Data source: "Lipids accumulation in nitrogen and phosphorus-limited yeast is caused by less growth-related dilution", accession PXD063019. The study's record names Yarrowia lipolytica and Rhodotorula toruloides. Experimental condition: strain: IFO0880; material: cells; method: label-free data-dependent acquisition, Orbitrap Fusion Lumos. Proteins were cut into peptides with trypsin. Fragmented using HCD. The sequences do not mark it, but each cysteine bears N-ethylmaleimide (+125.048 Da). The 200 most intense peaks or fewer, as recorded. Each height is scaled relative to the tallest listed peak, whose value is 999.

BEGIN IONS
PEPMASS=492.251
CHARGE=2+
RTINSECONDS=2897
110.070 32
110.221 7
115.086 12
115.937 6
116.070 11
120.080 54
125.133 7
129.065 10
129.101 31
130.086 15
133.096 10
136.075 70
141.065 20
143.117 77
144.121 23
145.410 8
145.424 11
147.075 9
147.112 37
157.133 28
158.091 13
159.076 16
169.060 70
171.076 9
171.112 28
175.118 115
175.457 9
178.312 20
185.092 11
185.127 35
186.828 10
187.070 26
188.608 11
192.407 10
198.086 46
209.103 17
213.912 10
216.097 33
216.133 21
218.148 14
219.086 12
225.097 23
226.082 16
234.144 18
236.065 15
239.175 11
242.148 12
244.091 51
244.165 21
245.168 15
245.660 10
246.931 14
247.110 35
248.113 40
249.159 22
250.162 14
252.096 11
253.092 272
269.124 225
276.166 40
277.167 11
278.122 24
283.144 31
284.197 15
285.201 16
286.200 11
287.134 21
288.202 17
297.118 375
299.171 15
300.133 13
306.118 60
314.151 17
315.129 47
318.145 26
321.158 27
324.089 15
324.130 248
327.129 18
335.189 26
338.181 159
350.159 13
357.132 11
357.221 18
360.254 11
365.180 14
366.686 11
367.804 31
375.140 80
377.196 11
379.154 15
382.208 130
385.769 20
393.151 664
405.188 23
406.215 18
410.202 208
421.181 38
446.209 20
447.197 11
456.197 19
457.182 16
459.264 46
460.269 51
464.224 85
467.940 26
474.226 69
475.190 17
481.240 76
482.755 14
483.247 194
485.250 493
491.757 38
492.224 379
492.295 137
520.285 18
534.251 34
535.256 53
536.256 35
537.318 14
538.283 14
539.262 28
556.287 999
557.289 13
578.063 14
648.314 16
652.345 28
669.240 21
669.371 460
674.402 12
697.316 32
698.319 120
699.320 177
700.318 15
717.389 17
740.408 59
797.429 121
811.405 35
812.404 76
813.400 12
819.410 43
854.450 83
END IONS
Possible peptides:
- EGGALAFYR - 99%
Explained intensity: 46%
Cleavages seen: 8 of 8
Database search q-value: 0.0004
Observed mass: 982.487 Da
Order taken from the database: none
Peak labels: 120.080: imm(F) | 129.065: internal-GA | 136.075: imm(Y) | 157.133: internal-AL-CO | 158.091: y1-NH3 | 159.076: a2 | 169.060: b2-H2O | 175.118: y1 | 185.127: internal-AL | 187.070: b2 | 216.097: a3 | 226.082: b3-H2O | 242.148: internal-GAL | 244.091: b3 | 287.134: a4 | 297.118: b4-H2O | 299.171: internal-GGAL | 315.129: b4 | 321.158: y2-NH3 | 335.189: y5²⁺ | 338.181: y2 | 410.202: b5-H2O | 481.240: b6-H2O | 483.247: prec-H2O²⁺ | 485.250: y3 | 539.262: y4-NH3 | 556.287: y4 | 557.289: y4+i | 652.345: y5-NH3 | 669.371: y5 | 740.408: y6 | 797.429: y7 | 854.450: y8